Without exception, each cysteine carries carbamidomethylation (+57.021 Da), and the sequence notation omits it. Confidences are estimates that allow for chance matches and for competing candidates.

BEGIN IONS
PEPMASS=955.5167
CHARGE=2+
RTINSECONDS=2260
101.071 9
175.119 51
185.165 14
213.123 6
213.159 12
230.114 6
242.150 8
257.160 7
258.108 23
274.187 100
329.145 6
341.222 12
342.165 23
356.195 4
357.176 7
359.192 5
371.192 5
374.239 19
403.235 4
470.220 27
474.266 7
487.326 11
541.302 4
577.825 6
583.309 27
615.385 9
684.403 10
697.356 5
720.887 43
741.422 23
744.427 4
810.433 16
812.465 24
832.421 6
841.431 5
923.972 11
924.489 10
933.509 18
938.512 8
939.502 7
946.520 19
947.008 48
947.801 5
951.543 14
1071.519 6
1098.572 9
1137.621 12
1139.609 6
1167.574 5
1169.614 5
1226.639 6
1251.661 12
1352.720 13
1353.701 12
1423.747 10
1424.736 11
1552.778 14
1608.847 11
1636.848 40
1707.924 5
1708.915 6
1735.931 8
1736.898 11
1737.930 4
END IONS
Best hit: VLQEATNWRAGPLAEVR
Estimated confidence: 99%
Elemental formula: C84H136N26O25 | Precursor mass error: +1.0 ppm | Intensity explained: 67% | Order not shown by the fragments: V1-L2, T6-N7, W8-R9, P12-L13
Labelled peaks: 175.12 (y(1) +R), 274.19 (y(2) +V), 403.24 (y(3) +E), 474.27 (y(4) +A), 684.40 (y(6) +PL), 741.42 (y(7) +G), 812.47 (y(8) +A), 577.83 (y(10)(2+) +WR), 720.89 (y(13)(2+) +ATN), 213.16 (b(2) +VL), 341.22 (b(3) +Q), 541.30 (b(5) +EA), 1098.57 (b(9)), 1169.61 (b(10) +A), 1226.64 (b(11) +G), 1636.85 (b(15)), 1735.93 (b(16) +V), 257.16 (y(2)-NH3), 951.54 (y(9)-NH3), 1137.62 (y(10)-NH3), 1251.66 (y(11)-NH3), 1352.72 (y(12)-NH3), 1423.75 (y(13)-NH3), 1552.78 (y(14)-NH3), 185.17 (a(2)), 1608.85 (a(15)), 1707.92 (a(16)), 946.52 (precursor-H2O(2+)), 947.01 (precursor-NH3(2+)), 230.11 (internal QE-CO), 242.15 (internal LQ), 258.11 (internal QE), 329.15 (internal QEA), 371.19 (internal LQE), 101.07 (Q immonium), 1708.92 (a(16) M+1)

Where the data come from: How were the ions fragmented? By HCD. Origin: chemical peptide synthesis.